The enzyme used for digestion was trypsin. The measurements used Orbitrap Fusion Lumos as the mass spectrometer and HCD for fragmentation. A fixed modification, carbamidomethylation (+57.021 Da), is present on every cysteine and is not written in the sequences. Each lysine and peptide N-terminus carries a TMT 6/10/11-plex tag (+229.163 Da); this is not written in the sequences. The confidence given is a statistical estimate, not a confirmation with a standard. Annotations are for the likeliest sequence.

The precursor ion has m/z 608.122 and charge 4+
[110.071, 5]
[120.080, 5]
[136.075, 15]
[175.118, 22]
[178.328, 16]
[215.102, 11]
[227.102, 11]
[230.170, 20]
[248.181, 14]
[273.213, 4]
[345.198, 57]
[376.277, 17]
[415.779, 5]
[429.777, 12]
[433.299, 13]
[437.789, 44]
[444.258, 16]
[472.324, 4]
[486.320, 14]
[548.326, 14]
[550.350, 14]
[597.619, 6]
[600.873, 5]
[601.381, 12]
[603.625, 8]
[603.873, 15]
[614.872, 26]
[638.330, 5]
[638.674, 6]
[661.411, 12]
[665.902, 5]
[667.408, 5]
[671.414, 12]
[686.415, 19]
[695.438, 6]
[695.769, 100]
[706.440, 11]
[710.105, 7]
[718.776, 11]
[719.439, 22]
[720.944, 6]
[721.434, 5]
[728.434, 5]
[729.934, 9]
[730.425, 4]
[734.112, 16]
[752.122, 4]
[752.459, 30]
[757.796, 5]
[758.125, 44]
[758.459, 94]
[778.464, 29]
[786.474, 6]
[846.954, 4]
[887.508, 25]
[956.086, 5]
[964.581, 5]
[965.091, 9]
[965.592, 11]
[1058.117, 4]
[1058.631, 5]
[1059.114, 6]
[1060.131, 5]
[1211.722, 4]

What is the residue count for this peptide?
16 residues.

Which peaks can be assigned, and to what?
175.118  y1
437.789  y6^2
601.381  y9^2
665.902  y10^2
729.934  y11^2
786.474  y12^2
695.769  y15^3
345.198  b1
429.777  b4^2
486.320  b5^2
550.350  b6^2
614.872  b7^2
671.414  b8^2
720.944  b9^2
778.464  b10^2
667.408  b12^3
686.415  b13^3
719.439  b14^3
752.459  b15^3
603.625  p-H2O^4
603.873  p-NH3^4
215.102  int(VD)
230.170  cleaved tag

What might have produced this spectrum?
1. N[Deamidated]GKVIQEIVDKSGVVR: 0.98

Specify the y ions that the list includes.
y1, y6, y9, y10, y11, y12 and y15.

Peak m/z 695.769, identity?
The ion at m/z 695.769 is y15^3, corresponding to the last 15 residues (GKVIQEIVDKSGVVR), charge 3+.

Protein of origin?
RNA-binding protein FXR1 (FXR1, P51114), residues 300 to 315; number of other genes with the same peptide: 1.